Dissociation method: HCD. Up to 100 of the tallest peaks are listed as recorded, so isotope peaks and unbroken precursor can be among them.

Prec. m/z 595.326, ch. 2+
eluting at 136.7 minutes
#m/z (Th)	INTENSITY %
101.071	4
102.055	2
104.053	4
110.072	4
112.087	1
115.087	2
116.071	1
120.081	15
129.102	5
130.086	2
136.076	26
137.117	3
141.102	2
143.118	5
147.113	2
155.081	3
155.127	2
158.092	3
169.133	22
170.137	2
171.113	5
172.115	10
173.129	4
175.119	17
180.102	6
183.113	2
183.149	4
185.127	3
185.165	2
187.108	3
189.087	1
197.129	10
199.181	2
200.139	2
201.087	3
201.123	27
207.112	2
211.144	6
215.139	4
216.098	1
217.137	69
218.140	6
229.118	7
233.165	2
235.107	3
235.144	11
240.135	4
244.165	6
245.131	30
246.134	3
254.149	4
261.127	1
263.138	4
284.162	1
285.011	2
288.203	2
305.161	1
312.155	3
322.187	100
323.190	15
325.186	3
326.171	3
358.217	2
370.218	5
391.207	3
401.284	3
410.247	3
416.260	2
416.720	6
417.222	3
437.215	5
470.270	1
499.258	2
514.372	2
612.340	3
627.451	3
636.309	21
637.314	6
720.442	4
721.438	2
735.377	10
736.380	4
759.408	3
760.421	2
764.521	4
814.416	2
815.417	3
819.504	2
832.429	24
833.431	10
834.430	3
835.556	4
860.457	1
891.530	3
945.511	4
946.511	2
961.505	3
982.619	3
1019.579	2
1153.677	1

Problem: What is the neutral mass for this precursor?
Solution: The expression (m/z − 1.00728) × 2 evaluates to 1188.637 Da.

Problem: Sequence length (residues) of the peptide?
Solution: Residues: 11.

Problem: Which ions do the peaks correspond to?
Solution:
ion	m/z
M immonium	104.05
R-NH3 immonium	112.09
F immonium	120.08
y1-NH3	158.09
internal PV-CO	169.13
internal PV-CO 13C	170.14
y1	175.12
internal LP-CO	183.15
internal PV	197.13
internal LP	211.14
a2	217.14
a2 13C	218.14
b2	245.13
b2 13C	246.13
internal PVG	254.15
y2-NH3	305.16
y2	322.19
y2 13C	323.19
internal PVGA	325.19
b3	358.22
y8^2+	416.72
y8^2+ 13C	417.22
y3	437.22
y6	636.31
y6 13C	637.31
y7	735.38
y7 13C	736.38
y8	832.43
y8 13C	833.43
y8 13C2	834.43
y9	945.51
y9 13C	946.51

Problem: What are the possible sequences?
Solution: MILPVGAAN(deam)FR (high, 99%)